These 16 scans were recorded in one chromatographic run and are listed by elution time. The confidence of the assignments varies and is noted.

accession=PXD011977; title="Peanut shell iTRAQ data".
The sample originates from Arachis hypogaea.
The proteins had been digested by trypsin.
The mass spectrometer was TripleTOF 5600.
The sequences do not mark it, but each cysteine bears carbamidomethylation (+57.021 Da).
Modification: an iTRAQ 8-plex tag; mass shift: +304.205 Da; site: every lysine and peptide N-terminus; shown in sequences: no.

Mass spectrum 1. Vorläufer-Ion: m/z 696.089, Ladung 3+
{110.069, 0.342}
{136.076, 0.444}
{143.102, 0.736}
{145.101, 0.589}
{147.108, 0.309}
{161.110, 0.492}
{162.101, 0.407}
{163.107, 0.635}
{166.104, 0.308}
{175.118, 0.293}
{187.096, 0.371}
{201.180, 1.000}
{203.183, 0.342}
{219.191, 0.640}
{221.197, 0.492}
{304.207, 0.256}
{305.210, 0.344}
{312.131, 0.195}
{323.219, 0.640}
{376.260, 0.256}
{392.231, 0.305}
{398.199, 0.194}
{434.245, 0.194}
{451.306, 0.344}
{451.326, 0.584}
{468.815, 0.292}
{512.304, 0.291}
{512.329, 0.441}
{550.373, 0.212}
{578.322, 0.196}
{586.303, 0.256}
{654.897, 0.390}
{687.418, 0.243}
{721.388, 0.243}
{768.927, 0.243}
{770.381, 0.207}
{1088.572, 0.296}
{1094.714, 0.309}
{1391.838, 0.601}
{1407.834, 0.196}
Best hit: KGAASVEGVEVK
Conf.: 90%
Molecular formula: C71[13C]21H160N23[15N]3O27; Explained intensity: 13%; Backbone bonds with an ion: 5 of 11; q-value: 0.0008; Taxon: Arachis hypogaea; Measured neutral mass: 2085.245 Da
Ion assignments: 451.326 y(1) | 468.815 b(4)(2+) | 512.329 b(5)(2+) | 654.897 b(8)(2+) | 1407.834 b(9)

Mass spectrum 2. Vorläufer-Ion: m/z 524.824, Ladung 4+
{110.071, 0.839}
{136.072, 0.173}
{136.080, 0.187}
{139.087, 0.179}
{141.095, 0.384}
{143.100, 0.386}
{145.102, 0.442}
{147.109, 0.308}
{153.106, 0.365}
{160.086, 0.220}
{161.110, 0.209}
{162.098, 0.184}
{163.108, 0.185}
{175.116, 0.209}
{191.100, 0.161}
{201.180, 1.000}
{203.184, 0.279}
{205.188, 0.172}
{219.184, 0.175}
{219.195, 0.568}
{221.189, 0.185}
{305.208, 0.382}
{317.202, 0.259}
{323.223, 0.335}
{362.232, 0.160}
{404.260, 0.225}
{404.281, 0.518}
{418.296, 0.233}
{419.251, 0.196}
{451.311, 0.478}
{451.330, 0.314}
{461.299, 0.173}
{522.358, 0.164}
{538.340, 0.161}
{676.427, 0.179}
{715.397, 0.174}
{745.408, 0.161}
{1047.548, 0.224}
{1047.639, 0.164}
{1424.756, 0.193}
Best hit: VVGANPEEIKK
Conf.: 90%
Molecular formula: C73[13C]21H162N23[15N]3O26; Explained intensity: 10%; Backbone bonds with an ion: 3 of 10; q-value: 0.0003; Taxon: Arachis hypogaea; Measured neutral mass: 2095.267 Da
Ion assignments: 404.281 b(1) | 451.311 y(1) | 676.427 y(6)(2+)

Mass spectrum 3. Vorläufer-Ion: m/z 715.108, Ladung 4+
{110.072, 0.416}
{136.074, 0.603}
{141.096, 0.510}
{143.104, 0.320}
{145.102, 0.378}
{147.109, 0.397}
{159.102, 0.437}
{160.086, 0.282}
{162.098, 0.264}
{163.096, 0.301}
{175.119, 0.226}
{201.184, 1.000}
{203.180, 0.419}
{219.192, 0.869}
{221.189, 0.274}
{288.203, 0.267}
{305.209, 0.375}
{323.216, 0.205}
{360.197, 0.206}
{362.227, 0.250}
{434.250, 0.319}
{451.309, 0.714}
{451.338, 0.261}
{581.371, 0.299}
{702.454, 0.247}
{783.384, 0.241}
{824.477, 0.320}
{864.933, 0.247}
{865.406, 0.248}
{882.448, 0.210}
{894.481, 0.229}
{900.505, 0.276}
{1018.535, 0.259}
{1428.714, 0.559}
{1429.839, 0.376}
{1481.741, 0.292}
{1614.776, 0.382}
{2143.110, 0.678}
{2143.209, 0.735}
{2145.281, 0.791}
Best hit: YLTEHPDPNNENMVGYNNK
Conf.: 60%
Also possible: another sequence or form (confidence 40%)
Measured neutral mass: 2856.403 Da
Ion assignments: 110.072 H immonium | 136.074 Y immonium | 451.309 y(1) | 581.371 b(2) | 882.448 y(5)-17 | 1614.776 b(11)

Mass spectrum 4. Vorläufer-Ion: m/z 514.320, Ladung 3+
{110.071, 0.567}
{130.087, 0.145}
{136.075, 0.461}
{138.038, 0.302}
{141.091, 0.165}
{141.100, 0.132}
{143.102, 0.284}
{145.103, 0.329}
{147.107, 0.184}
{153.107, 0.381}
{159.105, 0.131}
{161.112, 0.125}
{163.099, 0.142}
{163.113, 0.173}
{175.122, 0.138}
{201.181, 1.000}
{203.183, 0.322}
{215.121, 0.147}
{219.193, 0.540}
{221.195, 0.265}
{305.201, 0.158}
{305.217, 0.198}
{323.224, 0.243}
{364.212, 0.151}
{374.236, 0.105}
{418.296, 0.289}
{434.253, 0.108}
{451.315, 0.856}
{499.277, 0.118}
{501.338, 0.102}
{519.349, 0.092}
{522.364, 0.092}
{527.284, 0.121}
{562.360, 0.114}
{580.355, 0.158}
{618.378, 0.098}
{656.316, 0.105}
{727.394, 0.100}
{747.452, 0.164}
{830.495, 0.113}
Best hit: LTVETIEK
Conf.: 99%
Molecular formula: C55[13C]14H121N15[15N]2O21; Explained intensity: 19%; Backbone bonds with an ion: 5 of 7; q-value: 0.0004; Measured neutral mass: 1539.938 Da
Ion assignments: 418.296 b(1) | 451.315 y(1) | 501.338 b(2)-18 | 519.349 b(2) | 580.355 y(2) | 747.452 b(4) | 830.495 b(5)-18

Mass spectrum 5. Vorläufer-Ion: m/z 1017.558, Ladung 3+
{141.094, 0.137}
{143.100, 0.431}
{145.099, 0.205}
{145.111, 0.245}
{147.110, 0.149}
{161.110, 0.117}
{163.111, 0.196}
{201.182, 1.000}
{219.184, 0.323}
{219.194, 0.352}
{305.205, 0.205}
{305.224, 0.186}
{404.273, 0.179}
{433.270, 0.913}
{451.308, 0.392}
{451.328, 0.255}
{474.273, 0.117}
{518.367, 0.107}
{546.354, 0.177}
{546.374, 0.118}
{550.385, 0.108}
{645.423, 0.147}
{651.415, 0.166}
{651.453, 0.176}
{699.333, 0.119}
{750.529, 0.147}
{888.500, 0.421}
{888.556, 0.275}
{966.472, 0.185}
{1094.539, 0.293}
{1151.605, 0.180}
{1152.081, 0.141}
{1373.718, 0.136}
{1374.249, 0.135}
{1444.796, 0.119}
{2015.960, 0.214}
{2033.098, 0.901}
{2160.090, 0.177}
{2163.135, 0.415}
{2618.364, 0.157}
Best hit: QIVQNLRGENESEEEGAIVTVK
Conf.: 60%
Also possible: another sequence or form (confidence 40%)
Measured neutral mass: 3049.652 Da
Ion assignments: 433.270 b(1) | 546.354 b(2) | 550.385 y(2) | 645.423 b(3) | 1094.539 b(17)(2+)

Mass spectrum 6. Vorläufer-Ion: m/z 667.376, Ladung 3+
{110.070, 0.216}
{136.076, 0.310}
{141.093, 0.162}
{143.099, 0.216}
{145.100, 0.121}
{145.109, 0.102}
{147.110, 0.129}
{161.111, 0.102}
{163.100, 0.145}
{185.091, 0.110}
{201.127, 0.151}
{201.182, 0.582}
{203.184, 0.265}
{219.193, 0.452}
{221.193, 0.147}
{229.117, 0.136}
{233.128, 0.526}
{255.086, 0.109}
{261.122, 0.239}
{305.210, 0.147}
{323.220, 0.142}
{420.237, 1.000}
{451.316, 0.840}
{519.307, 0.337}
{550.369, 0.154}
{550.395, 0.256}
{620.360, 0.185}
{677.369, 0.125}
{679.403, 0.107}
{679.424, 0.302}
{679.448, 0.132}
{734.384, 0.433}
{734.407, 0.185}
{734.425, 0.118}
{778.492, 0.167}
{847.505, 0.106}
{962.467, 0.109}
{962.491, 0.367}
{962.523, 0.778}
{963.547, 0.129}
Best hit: DVTGGLDPYVEVK
Conf.: 99%
Molecular formula: C76[13C]14H146N20[15N]2O28; Explained intensity: 54%; Backbone bonds with an ion: 10 of 12; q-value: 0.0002; Measured neutral mass: 1999.106 Da
Ion assignments: 136.076 Y immonium | 229.117 int(LD) | 233.128 int(PY-28) | 261.122 int(PY) | 305.210 tag ion | 420.237 b(1) | 451.316 y(1) | 519.307 b(2) | 550.395 y(2) | 620.360 b(3) | 677.369 b(4) | 679.424 y(3) | 734.407 b(5) | 778.492 y(4) | 962.523 b(7)

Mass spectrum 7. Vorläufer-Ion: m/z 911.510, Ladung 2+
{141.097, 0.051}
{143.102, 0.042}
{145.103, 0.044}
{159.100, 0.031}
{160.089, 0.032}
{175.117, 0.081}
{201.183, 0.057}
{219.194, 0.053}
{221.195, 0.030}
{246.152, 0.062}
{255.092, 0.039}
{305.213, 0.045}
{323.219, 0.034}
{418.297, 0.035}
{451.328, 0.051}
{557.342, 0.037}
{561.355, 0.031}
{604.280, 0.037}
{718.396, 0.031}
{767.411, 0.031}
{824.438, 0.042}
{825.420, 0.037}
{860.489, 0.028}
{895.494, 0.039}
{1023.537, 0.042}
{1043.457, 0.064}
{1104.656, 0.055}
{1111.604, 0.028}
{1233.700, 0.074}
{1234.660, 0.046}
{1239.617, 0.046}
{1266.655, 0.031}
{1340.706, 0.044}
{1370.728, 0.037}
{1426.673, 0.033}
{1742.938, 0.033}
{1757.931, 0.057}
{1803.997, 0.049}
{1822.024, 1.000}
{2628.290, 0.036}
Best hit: FHETFVTVPATIR
Conf.: 90%
Molecular formula: C78[13C]7H132N21[15N]O22; Explained intensity: 52%; Backbone bonds with an ion: 5 of 12; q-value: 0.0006; Measured neutral mass: 1821.005 Da
Ion assignments: 175.117 y(1) | 305.213 tag ion | 557.342 y(5) | 561.355 a(2) | 718.396 b(3) | 1104.656 y(10) | 1233.700 y(11) | 1370.728 y(12) | 1822.024 precursor

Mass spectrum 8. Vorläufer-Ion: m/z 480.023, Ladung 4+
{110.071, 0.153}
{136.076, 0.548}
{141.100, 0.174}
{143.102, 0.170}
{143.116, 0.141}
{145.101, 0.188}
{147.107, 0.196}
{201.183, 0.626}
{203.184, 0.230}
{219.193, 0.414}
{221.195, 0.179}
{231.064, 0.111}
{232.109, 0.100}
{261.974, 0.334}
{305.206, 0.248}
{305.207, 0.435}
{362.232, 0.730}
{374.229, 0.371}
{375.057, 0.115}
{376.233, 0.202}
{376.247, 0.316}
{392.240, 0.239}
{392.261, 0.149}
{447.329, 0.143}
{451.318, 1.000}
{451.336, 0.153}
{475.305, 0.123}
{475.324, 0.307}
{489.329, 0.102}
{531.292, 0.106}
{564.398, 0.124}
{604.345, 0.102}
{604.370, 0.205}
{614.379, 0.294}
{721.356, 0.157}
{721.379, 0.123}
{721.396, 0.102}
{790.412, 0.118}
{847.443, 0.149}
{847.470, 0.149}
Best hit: GIEADGIETLYK
Conf.: 99%
Molecular formula: C72[13C]14H141N19[15N]2O27; Explained intensity: 33%; Backbone bonds with an ion: 6 of 11; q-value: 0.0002; Taxon: Arachis hypogaea; Measured neutral mass: 1916.063 Da
Ion assignments: 136.076 Y immonium | 362.232 b(1) | 447.329 a(2) | 451.318 y(1) | 475.324 b(2) | 614.379 y(2) | 790.412 b(5) | 847.443 b(6)

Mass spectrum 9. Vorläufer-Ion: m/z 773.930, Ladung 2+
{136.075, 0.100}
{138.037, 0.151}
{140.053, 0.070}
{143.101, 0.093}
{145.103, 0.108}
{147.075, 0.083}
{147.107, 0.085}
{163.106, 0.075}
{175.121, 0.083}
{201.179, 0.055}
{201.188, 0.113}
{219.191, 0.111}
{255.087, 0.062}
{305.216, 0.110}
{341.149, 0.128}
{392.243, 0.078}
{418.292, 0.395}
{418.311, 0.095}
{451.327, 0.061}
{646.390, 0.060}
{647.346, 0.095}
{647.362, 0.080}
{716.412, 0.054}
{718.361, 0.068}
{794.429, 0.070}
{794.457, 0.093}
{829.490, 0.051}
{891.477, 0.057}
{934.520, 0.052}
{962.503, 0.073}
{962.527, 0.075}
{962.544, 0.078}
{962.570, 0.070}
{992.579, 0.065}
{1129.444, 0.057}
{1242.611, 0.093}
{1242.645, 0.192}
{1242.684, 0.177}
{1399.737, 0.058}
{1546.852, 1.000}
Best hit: SYYLQSLNVR
Conf.: 90%
Molecular formula: C63[13C]7H111N18[15N]O20; Explained intensity: 31%; Backbone bonds with an ion: 4 of 9; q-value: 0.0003; Measured neutral mass: 1545.845 Da
Ion assignments: 136.075 Y immonium | 175.121 y(1) | 392.243 b(1) | 716.412 y(6) | 718.361 b(3) | 829.490 y(7) | 1546.852 precursor

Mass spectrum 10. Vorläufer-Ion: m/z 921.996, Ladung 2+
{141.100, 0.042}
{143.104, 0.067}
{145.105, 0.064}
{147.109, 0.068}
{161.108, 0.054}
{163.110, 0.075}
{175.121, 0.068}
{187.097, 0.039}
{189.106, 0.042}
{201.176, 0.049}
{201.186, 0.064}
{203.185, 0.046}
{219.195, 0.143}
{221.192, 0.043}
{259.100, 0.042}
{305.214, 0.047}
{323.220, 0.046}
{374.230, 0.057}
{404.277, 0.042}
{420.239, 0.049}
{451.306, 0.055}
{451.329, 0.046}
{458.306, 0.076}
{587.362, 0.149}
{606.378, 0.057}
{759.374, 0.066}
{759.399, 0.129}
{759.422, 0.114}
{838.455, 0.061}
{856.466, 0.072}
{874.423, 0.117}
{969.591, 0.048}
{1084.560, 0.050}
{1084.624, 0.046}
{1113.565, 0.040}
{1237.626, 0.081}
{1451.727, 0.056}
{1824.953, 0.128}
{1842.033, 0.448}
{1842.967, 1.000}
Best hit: STISYIDGDEGILR
Conf.: 99%
Molecular formula: C73[13C]7H131N20[15N]O28; Explained intensity: 48%; Backbone bonds with an ion: 8 of 13; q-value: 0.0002; Measured neutral mass: 1841.977 Da
Ion assignments: 175.121 y(1) | 305.214 tag ion | 458.306 y(4) | 587.362 y(5) | 606.378 b(3) | 759.399 y(7) | 838.455 b(5)-18 | 856.466 b(5) | 874.423 y(8) | 1237.626 y(11) | 1451.727 y(13) | 1842.967 precursor

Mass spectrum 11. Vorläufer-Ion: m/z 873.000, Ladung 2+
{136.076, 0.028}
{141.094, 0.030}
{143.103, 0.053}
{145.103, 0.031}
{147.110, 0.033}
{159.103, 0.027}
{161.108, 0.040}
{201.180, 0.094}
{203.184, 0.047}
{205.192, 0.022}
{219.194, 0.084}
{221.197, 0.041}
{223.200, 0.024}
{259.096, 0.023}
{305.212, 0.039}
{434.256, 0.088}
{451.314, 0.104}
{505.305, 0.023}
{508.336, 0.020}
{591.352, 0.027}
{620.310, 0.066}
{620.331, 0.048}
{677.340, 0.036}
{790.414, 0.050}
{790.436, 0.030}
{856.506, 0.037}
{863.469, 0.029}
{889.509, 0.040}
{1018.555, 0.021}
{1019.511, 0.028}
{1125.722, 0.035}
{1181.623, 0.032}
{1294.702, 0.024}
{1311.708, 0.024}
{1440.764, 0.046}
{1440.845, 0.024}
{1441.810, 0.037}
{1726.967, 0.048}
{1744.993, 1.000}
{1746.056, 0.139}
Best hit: EADGIVEYLK
Conf.: 99%
Molecular formula: C65[13C]14H129N17[15N]2O24; Explained intensity: 57%; Backbone bonds with an ion: 7 of 9; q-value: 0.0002; Taxon: Arachis hypogaea; Measured neutral mass: 1743.985 Da
Ion assignments: 136.076 Y immonium | 305.212 tag ion | 434.256 b(1) | 451.314 y(1) | 620.310 b(3) | 677.340 b(4) | 790.436 b(5) | 856.506 y(4) | 889.509 b(6) | 1018.555 b(7) | 1294.702 b(9) | 1744.993 precursor

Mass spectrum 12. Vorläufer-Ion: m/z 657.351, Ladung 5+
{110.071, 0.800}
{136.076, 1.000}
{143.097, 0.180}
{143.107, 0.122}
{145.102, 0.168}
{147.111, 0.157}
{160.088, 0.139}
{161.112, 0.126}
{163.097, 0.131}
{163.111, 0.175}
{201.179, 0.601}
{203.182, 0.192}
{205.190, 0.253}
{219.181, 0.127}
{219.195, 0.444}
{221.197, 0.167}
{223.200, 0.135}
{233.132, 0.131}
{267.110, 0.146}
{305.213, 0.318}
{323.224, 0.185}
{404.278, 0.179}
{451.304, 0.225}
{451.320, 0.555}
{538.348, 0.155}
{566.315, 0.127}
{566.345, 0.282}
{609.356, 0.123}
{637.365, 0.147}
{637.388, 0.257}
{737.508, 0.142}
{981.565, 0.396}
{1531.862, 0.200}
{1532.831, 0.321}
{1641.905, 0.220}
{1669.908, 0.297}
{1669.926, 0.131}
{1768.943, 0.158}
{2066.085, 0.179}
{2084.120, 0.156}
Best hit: KEDVHSVEHVLDSAAQEYADK
Conf.: 90%
Molecular formula: C122[13C]21H228N37[15N]3O47; Explained intensity: 52%; Backbone bonds with an ion: 9 of 20; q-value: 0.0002; Measured neutral mass: 3281.719 Da
Ion assignments: 110.071 H immonium | 136.076 Y immonium | 267.110 int(EH) | 305.213 tag ion | 451.320 y(1) | 566.345 y(2) | 609.356 b(5)(2+) | 637.388 y(3) | 737.508 b(1) | 981.565 b(3) | 1532.831 b(8) | 1641.905 a(9) | 1669.908 b(9) | 2066.085 b(13)-18 | 2084.120 b(13)

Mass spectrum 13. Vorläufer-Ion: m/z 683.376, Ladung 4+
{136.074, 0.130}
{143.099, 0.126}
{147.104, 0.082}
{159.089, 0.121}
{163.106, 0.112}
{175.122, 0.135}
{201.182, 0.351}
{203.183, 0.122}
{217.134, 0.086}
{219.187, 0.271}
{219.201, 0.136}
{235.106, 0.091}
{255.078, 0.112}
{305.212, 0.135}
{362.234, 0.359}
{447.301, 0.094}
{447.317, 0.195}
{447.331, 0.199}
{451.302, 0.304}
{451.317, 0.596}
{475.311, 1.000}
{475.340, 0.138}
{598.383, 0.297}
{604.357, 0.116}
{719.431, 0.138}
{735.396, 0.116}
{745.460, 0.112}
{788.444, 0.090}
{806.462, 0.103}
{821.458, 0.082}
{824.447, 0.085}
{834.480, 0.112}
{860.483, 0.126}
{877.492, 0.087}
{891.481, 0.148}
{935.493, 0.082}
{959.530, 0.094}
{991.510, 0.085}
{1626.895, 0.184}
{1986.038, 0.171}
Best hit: GLPFSASKDDIMDFFK
Conf.: 99%
Molecular formula: C105[13C]21H196N27[15N]3O34S; Explained intensity: 53%; Backbone bonds with an ion: 11 of 15; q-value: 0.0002; Taxon: Arachis hypogaea; Measured neutral mass: 2729.475 Da
Ion assignments: 235.106 int(FS) | 305.212 tag ion | 362.234 b(1) | 447.317 a(2) | 451.317 y(1) | 475.311 b(2) | 598.383 y(2) | 719.431 b(4) | 745.460 y(3) | 788.444 b(5)-18 | 806.462 b(5) | 860.483 y(4) | 877.492 b(6) | 991.510 y(5) | 1626.895 b(10) | 1986.038 b(13)

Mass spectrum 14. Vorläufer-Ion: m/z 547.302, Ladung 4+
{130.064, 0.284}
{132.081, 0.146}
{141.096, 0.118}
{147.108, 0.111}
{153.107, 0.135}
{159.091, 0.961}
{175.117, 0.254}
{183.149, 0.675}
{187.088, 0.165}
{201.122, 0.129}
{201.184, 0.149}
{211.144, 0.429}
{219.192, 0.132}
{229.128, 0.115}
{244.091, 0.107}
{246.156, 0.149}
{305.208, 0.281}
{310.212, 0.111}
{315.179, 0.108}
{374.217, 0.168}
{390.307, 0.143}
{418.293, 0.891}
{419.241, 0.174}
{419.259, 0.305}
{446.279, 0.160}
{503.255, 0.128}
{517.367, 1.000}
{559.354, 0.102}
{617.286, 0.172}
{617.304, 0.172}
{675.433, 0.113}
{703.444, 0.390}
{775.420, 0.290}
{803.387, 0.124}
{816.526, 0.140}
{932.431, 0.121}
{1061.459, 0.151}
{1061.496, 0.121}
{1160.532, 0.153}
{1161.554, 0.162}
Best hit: IVWIPIVEEWNEQAR
Conf.: 99%
Molecular formula: C95[13C]7H156N25[15N]O27; Explained intensity: 66%; Backbone bonds with an ion: 13 of 14; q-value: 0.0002; Measured neutral mass: 2185.179 Da
Ion assignments: 159.091 W immonium | 175.117 y(1) | 183.149 int(IP-28) | 211.144 int(IP) | 229.128 y(2)-17 | 244.091 int(NE) | 246.156 y(2) | 310.212 int(PIV) | 374.217 y(3) | 390.307 a(1) | 418.293 b(1) | 503.255 y(4) | 517.367 b(2) | 617.304 y(5) | 703.444 b(3) | 803.387 y(6) | 816.526 b(4) | 932.431 y(7) | 1061.459 y(8) | 1160.532 y(9)

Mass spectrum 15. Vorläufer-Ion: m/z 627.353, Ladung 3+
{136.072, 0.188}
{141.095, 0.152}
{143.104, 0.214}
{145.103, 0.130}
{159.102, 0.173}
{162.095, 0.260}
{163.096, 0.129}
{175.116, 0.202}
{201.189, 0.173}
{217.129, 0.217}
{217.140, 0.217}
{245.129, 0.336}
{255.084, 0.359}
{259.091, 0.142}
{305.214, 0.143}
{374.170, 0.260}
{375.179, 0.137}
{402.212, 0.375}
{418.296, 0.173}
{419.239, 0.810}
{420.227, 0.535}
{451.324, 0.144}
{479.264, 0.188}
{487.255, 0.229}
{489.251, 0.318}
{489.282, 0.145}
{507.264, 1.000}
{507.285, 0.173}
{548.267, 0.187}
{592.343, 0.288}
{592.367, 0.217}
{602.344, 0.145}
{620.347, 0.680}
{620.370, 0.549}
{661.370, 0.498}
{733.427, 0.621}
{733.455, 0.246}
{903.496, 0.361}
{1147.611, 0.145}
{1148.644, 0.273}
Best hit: DSILPFELLEPFR
Conf.: 99%
Molecular formula: C82[13C]7H138N19[15N]O24; Explained intensity: 51%; Backbone bonds with an ion: 8 of 12; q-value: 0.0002; Taxon: Arachis hypogaea; Measured neutral mass: 1879.037 Da
Ion assignments: 175.116 y(1) | 374.170 int(PFE) | 402.212 y(3)-17 | 419.239 y(3) | 479.264 a(2) | 489.251 b(2)-18 | 507.264 b(2) | 548.267 y(4) | 592.367 a(3) | 602.344 b(3)-18 | 620.347 b(3) | 661.370 y(5) | 733.427 b(4) | 903.496 y(7) | 1147.611 y(9)

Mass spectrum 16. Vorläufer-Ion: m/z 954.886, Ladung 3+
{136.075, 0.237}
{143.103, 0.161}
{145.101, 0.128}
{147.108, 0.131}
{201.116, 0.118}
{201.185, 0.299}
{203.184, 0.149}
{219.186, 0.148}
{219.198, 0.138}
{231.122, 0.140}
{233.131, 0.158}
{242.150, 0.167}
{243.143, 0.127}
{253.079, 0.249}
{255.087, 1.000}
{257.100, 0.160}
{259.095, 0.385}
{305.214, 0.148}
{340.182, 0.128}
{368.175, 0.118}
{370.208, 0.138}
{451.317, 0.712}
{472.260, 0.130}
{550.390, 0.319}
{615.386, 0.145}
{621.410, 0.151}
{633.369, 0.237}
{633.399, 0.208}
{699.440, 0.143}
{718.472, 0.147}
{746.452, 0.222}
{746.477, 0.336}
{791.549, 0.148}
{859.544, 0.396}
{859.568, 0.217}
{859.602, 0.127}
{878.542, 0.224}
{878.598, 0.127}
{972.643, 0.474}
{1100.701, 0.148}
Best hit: LTNIIIQQLDDAAGDVSGLAVK
Conf.: 90%
Molecular formula: C112[13C]14H216N32[15N]2O40; Explained intensity: 35%; Backbone bonds with an ion: 7 of 21; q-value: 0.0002; Measured neutral mass: 2861.636 Da
Ion assignments: 242.150 int(GLA) | 305.214 tag ion | 370.208 int(IQQ) | 451.317 y(1) | 550.390 y(2) | 615.386 b(3)-18 | 633.399 b(3) | 746.477 b(4) | 859.544 b(5) | 972.643 b(6) | 1100.701 b(7)